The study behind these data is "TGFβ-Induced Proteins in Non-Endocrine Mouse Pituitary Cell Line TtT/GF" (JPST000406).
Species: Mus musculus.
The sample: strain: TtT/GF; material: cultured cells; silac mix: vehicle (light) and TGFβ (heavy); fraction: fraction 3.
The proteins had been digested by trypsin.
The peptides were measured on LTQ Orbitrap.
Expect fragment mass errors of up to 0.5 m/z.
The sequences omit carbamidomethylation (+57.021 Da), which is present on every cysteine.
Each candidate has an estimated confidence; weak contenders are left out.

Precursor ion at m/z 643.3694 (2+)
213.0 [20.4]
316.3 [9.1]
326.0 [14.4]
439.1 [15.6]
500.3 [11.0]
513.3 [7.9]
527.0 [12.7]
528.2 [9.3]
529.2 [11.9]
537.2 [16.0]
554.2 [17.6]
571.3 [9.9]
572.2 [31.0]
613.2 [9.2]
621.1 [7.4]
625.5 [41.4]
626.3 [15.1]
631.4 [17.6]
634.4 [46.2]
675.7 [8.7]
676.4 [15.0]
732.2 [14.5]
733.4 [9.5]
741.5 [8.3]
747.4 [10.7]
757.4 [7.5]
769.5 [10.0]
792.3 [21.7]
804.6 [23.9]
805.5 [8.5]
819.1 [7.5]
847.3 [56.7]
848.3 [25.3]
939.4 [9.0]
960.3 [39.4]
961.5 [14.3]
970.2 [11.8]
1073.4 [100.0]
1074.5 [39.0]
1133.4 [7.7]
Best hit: IVLLDSSLEYK(+6) - very high, 99%
Modifications: a heavy SILAC label on K11 | Mass error: -2.3 ppm | Share of listed intensity explained: 55% | Cleavages seen: 5 of 10 | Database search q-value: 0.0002 | Protein: T-complex protein 1 subunit gamma (Cct3, P80318) | Protein positions: 238-248 | Residues the ladder does not order: I1-V2, S6-Y10
Annotated peaks: 1073.4 y9 | 847.3 y7 | 634.4 precursor-H2O(2+) | 960.3 y8 | 1074.5 y9 M+1 | 848.3 y7 M+1 | 213.0 b2 | 554.2 b5 | 537.2 y9(2+) or b5-NH3 | 439.1 b4 | 732.2 y6 | 326.0 b3 | 613.2 a6 | 1133.4 b10